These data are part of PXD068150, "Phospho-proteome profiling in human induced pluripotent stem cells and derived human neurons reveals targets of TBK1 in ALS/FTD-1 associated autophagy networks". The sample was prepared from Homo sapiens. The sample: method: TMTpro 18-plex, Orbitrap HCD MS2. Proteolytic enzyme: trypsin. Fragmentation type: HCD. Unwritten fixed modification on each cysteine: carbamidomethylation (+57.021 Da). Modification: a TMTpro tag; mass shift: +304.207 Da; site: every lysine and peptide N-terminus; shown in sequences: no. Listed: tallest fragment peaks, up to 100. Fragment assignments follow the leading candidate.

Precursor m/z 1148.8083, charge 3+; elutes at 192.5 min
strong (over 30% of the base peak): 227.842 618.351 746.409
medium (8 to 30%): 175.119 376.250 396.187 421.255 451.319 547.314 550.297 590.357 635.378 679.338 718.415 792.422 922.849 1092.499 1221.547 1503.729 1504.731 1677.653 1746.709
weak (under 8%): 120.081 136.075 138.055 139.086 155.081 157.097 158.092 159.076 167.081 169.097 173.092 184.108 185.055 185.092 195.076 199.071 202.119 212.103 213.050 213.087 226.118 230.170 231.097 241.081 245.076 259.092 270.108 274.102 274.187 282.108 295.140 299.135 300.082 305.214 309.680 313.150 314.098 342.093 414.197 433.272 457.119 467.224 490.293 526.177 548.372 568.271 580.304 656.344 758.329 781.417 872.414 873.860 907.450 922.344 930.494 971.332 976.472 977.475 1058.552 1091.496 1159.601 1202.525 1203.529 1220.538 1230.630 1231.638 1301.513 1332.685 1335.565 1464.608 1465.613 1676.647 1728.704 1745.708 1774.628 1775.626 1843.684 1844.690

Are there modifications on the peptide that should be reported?
Yes, the following: phosphorylation on S16 and phosphorylation on S22.

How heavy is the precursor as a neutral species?
The calculation (m/z − 1.00728) × 3 returns 3443.403 Da.

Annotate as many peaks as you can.
746.409 is b6, 618.351 is b5, 175.119 is y1, 547.314 is b4, 421.255 is y3, 550.297 is y4, 718.415 is a6, 792.422 is y6, 679.338 is y5, 376.250 is b1, 1092.499 is y9-H3PO4 isotope, 1504.731 is b14 isotope, 590.357 is a5, 1503.729 is b14, 1221.547 is y10-H3PO4 isotope, 241.081 is internal EE-H2O, 295.140 is internal QPS-H2O, 1091.496 is y9-H3PO4, 245.076 is internal DE, 274.187 is y2, 120.081 is imm F, 1220.538 is y10-H3PO4, 313.150 is internal QPS, 259.092 is internal EE, 490.293 is b3, 930.494 is b8, 167.081 is internal PS-H2O, 305.214 is whole tag, 414.197 is internal PSQT, 173.092 is internal TA, 907.450 is y7, 433.272 is b2, 1335.565 is y11-H3PO4, 185.092 is internal PS, 157.097 is internal PS-CO, 1058.552 is b9, 213.087 is internal DP, 1844.690 is y15-H3PO4 isotope, 976.472 is y8-H3PO4, 231.097 is internal EE-CO, 1465.613 is y12-H3PO4 isotope, 1231.638 is b11 isotope, 1159.601 is b10, 158.092 is y1-NH3, 270.108 is internal GDP, 922.344 is y15-H3PO4 2+, 274.102 is internal TGD, 1464.608 is y12-H3PO4, 159.076 is internal TG, 226.118 is internal QP, 1843.684 is y15-H3PO4, 1230.630 is b11, 971.332 is y15 2+, 155.081 is internal TA-H2O

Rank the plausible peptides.
AGGGAQPSQTATGDPS[Phospho]DEDEDS[Phospho]DLEEFVR - 0.99